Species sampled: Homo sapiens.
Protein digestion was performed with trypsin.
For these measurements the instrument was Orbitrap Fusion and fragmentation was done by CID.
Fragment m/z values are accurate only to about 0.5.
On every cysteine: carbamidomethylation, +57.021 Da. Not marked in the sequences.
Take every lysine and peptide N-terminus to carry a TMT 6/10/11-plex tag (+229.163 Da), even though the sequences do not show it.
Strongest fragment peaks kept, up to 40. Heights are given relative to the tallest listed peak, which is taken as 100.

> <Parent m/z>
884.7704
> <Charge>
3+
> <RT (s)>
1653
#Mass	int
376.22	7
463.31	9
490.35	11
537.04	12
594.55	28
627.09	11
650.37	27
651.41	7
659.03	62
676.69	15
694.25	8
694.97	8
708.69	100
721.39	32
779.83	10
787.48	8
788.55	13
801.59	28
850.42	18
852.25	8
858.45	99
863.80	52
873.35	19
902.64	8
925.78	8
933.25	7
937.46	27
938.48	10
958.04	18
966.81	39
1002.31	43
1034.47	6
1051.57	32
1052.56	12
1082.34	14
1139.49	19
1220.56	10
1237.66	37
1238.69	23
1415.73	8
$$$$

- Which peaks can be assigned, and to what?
  y1 +K 376.22, y2 +N 490.35, y3 +C 650.37, y4 +A 721.39, y5 +E 850.42, y6 +S 937.46, y7 +N 1051.57, y8 +W 1237.66, y13 2+ 933.25, b5 788.55, b6 2+ +H 463.31, b7 2+ +F 537.04, b8 2+ +D 594.55, b9 2+ +E 659.03, b10 +V 1415.73, b10 2+ 708.69, b11 2+ +W 801.59, b12 2+ +N 858.45, b14 2+ +SE 966.81, b15 2+ +A 1002.31, b16 2+ +C 1082.34, b17 2+ +N 1139.49, y7-NH3 1034.47, y8-NH3 1220.56, y3 isotope 651.41, y6 isotope 938.48, y7 isotope 1052.56, y8 isotope 1238.69

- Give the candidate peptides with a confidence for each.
  VLM(ox)AQHFDEVWNSEACNK, probability 99%

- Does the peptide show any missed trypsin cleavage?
  No missed sites.